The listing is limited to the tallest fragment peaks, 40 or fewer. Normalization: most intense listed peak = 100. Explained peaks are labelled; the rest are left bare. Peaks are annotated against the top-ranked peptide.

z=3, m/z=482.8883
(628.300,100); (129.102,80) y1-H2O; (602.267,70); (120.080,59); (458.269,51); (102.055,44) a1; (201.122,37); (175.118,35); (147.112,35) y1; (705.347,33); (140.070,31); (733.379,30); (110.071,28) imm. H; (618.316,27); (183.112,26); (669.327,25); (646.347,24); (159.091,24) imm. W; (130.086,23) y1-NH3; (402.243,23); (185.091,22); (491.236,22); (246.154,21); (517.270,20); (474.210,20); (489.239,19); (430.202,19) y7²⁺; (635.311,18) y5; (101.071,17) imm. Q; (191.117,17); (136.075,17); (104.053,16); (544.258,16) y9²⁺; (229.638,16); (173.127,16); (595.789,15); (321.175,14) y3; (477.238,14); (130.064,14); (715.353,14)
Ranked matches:
1. ETEDLSHWQSSK (confidence 90%)
Mods: none; Calculated monoisotopic mass: 1445.6423 Da; Mass error: +0.5 ppm; Share of listed intensity explained: 28%; From protein: Phosphatidylinositol transfer protein cytoplasmic 1b (pitpnc1b, A0A671XKD9); Location: 151-162; Taxon: Sparus aurata; Observed mass: 1445.643 Da

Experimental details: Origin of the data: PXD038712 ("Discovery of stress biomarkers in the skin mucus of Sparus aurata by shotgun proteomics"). Sample: Sparus aurata. Conditions of this sample: material: skin mucus; treatment: hypoxia. Protease: trypsin. MS/MS acquired on Q Exactive.